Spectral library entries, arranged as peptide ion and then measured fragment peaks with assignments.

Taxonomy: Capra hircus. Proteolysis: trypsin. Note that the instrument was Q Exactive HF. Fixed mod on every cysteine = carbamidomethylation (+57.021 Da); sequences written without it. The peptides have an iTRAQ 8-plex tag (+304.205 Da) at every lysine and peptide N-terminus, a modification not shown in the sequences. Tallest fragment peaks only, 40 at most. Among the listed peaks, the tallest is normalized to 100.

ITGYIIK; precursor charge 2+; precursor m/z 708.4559
201.183 / 100 | 418.294 / 89 b1 | 451.314 / 82 y1 | 147.109 / 78 | 203.184 / 77 | 739.425 / 76 b4 |
219.193 / 51 | 852.509 / 50 b5 | 305.209 / 48 tag ion | 221.194 / 42 | 145.101 / 41 | 711.432 / 40 a4 |
136.076 / 37 imm. Y | 564.402 / 36 y2 | 141.091 / 36 | 1111.698 / 33 | 322.140 / 32 internal TGY | 576.364 / 30 b3 |
205.191 / 28 | 223.201 / 22 | 159.104 / 22 | 141.103 / 21 | 163.112 / 21 | 139.087 / 20 |
390.298 / 20 a1 | 304.226 / 20 | 998.613 / 20 y6 | 165.118 / 17 | 149.117 / 16 | 163.098 / 16 |
965.603 / 15 b6 | 435.225 / 12 internal TGYI | 519.342 / 11 b2 | 677.490 / 10 y3 | 171.341 / 10 | 824.509 / 10 a5 |
233.132 / 10 | 334.178 / 10 | 175.119 / 9 | 130.087 / 9
Confidence: confident